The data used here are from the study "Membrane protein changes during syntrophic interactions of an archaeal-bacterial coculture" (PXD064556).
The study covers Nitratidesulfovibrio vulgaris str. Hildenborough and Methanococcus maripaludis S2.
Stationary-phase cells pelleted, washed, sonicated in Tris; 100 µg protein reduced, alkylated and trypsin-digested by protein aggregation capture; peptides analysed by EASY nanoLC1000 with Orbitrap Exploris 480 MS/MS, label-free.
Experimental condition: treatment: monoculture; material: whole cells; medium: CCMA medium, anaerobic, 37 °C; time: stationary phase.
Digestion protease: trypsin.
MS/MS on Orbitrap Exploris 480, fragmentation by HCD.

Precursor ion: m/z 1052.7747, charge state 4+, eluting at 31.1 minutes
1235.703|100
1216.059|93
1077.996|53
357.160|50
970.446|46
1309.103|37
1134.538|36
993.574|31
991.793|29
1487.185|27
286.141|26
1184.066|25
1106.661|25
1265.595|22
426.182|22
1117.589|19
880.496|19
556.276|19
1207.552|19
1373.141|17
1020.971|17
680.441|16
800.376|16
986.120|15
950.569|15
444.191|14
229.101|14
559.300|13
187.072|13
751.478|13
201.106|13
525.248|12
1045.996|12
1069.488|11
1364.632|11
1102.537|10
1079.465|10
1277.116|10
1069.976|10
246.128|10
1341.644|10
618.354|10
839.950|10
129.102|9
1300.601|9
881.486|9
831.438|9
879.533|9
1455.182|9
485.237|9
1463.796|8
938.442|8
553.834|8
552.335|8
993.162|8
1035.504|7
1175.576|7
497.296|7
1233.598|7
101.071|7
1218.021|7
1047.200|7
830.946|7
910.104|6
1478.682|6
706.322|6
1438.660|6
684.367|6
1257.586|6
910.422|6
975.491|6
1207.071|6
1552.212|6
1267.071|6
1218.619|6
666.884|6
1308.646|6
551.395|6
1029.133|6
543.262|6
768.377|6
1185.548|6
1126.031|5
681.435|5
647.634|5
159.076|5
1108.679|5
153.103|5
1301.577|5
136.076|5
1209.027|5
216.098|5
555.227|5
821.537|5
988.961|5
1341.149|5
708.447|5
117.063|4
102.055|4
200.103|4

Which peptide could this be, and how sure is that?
{"DAVAQAKPVLLEPMQSVYINTPQDYM[Oxidation]GDGMKEINNRR": "85%", "DAVAQAKPVLLEPMQSVYINTPQDYMGDGM[Oxidation]KEINNRR": "15%"}
Too few site-determining ions to place the modification firmly.

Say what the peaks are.
Imm-Q at 101.071 | Imm-E at 102.055 | Imm-Y at 136.076 | a2 at 159.076 | b2 at 187.072 | AQ internal at 200.103 | PM-CO internal at 201.106 | QS internal at 216.098 | PM internal at 229.101 | b3 at 286.141 | PMQ internal at 357.160 | PMQS internal at 444.191 | b5 at 485.237 | b10(2+) at 497.296 | PMQSV internal at 543.262 | b11(2+) at 553.834 | b6 at 556.276 | y4 at 559.300 | b12(2+) at 618.354 | b13(2+) at 666.884 | b7 at 684.367 | PMQSVY internal at 706.322 | y13-CH4SO(2+) at 768.377 | y13(2+) at 800.376 | b16-H2O(2+) at 830.946 | b16-NH3(2+) at 831.438 | b16(2+) at 839.950 | b9 at 880.496 | y16-CH4SO(2+) at 938.442 | y16(2+) at 970.446 | y25(3+) at 991.793 | b10 at 993.574 | y17(2+) at 1020.971 | y18-CH4SO(2+) at 1045.996 | y18-NH3(2+) at 1069.488 | y18(2+) at 1077.996 | y19-CH4SO(2+) at 1102.537 | b11 at 1106.661 | y9 at 1117.589 | y19-NH3(2+) at 1126.031 | y19(2+) at 1134.538 | y30(3+) at 1175.576 | y20-CH4SO(2+) at 1184.066 | y20-H2O(2+) at 1207.071 | y20-NH3(2+) at 1207.552 | y20(2+) at 1216.059 | y21-CH4SO(2+) at 1233.598 | b12 at 1235.703 | y21(2+) at 1265.595 | y22-CH4SO(2+) at 1277.116 | y22-NH3(2+) at 1300.601 | y22(2+) at 1309.103 | y23-CH4SO(2+) at 1341.149 | y23-CH4SO(2+) iso1 at 1341.644 | y23-NH3(2+) at 1364.632 | y23(2+) at 1373.141 | y24(2+) at 1438.660 | y25-CH4SO(2+) at 1455.182 | b14 at 1463.796 | y25-NH3(2+) at 1478.682 | y25(2+) at 1487.185